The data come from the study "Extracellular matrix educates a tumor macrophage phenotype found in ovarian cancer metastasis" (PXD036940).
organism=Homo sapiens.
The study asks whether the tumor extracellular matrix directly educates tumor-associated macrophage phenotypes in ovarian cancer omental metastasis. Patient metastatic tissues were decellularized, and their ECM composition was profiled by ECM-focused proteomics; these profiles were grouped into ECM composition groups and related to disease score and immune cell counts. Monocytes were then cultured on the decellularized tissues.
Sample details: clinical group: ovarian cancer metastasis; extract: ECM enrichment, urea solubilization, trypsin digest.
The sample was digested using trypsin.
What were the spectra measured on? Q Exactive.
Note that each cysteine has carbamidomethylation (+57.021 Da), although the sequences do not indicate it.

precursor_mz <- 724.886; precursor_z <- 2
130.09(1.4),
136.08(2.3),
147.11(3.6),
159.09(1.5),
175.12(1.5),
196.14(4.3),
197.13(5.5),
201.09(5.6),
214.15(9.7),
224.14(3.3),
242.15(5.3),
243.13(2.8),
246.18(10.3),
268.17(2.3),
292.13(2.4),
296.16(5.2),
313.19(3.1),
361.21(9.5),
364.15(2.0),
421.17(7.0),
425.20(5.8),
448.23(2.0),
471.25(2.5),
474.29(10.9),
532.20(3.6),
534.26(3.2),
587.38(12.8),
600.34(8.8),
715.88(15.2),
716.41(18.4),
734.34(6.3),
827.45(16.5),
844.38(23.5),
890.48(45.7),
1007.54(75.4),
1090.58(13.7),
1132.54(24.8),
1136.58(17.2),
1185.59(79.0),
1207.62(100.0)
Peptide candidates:
#1 QLAEYQELLDVK (99%)
Calculated monoisotopic mass: 1447.7559 Da
Cleavages seen: 9 of 11
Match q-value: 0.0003
From protein: Lamin-B2 (LMNB2, Q03252)
Location: 370-381
Observed mass: 1447.757 Da
Peptide ends: one end was not made by the enzyme
Order not shown by the fragments: Q1-L2, Y5-Q6
Assigned peaks:
130.09 y1-NH3
136.08 imm(Y)
147.11 y1
201.09 internal-AE
214.15 a2
224.14 b2-H2O
242.15 b2
243.13 internal-EL
246.18 y2
292.13 internal-YQ
296.16 b3-NH3
313.19 b3
361.21 y3
364.15 internal-AEY
421.17 internal-EYQ
425.20 b4-NH3
474.29 y4
534.26 internal-YQEL
587.38 y5
715.88 prec-H2O++
716.41 y6
827.45 y7-NH3
844.38 b7-H2O
1007.54 y8
1136.58 y9
1185.59 b10-H2O
1207.62 y10